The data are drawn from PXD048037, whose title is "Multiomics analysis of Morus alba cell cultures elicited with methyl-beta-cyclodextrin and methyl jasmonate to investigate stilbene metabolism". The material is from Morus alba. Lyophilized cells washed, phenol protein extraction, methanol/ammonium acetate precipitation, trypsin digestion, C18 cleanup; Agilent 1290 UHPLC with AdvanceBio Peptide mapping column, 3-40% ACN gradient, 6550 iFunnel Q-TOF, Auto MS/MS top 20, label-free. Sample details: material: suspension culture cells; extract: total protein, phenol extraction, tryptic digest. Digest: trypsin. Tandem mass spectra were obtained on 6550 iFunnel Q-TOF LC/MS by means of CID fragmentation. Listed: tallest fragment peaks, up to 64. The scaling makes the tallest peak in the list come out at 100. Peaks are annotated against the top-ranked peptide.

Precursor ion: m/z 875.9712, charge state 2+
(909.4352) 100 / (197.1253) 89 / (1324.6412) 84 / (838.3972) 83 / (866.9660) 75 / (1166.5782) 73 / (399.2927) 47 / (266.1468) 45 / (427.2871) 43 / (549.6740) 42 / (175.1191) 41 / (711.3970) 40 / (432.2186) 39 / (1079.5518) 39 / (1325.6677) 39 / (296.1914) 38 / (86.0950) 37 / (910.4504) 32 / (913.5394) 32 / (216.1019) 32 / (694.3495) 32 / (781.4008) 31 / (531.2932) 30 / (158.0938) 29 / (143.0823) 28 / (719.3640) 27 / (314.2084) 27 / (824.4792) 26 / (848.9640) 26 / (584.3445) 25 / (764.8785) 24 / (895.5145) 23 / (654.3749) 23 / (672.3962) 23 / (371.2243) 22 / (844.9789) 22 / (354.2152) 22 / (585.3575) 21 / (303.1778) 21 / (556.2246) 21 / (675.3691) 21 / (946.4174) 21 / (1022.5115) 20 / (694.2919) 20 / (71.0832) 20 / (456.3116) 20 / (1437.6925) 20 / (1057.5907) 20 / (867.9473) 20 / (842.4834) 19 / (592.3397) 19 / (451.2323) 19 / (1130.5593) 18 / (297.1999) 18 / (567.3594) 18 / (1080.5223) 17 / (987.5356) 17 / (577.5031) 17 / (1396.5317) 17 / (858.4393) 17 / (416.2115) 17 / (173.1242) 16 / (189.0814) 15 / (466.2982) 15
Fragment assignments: 175.12 = y1, 303.18 = y2, 432.22 = y3, 531.29 = y4, 694.35 = y5, 838.40 = y7, 909.44 = y8, 1022.51 = y9, 1079.55 = y10, 1166.58 = y11, 1324.64 = y13, 719.36 = y14(2+), 314.21 = b3, 427.29 = b4, 585.36 = b6, 672.40 = b7, 842.48 = b9, 913.54 = b10, 1057.59 = b12, 158.09 = y1-NH3, 197.13 = b2-H2O, 296.19 = b3-H2O, 466.30 = b5-H2O, 567.36 = b6-H2O, 654.37 = b7-H2O, 711.40 = b8-H2O, 824.48 = b9-H2O, 895.51 = b10-H2O, 399.29 = a4, 866.97 = prec-H2O(2+), 86.10 = imm L/I
Candidate: ITVLGTSGLAGSYVEQR
Estimated probability: 99%
Formula: C76H127N21O26 | Calculated mass: 1749.9261 Da | Error: +1.0 ppm | Intensity explained: 62% | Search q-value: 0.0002 | From protein: Succinate dehydrogenase subunit 5 (L484_003374, W9QQ76) | Position in protein: 223-239 | Order not fixed by the main ion series: I1-V3, G5-T6, G11-S12